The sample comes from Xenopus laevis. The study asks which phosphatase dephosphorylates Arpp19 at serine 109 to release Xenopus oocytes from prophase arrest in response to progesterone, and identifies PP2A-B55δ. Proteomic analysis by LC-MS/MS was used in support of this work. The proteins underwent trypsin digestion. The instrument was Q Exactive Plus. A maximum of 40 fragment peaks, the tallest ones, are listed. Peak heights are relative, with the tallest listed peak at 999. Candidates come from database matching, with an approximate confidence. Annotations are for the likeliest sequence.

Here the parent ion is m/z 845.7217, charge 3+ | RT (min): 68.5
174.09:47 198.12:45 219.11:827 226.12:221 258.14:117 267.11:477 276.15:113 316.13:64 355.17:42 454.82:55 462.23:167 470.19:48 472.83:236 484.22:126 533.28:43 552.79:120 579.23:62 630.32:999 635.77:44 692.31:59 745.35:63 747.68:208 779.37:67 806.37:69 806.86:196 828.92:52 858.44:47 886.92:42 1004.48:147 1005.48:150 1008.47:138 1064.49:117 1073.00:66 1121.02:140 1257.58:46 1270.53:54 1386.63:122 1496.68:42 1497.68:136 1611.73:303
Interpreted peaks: 276.15 (y2 +EK), 462.23 (y3 +W), 533.28 (y4 +A), 630.32 (y5 +P), 745.35 (y6 +D), 858.44 (y7 +L), 828.92 (y13++), 1008.47 (y16++ +EDD), 1121.02 (y18++ +PQ), 747.68 (y18+++), 258.14 (y2-H2O), 267.11 (a2), 355.17 (int. PAW), 470.19 (int. PQED), 484.22 (int. PAWE)
Candidate peptides:
1. YMPQEDDWDRDLLLDPAWEK (prob. 90%)
Share of listed intensity explained: 45%
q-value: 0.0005
Precursor neutral mass: 2534.143 Da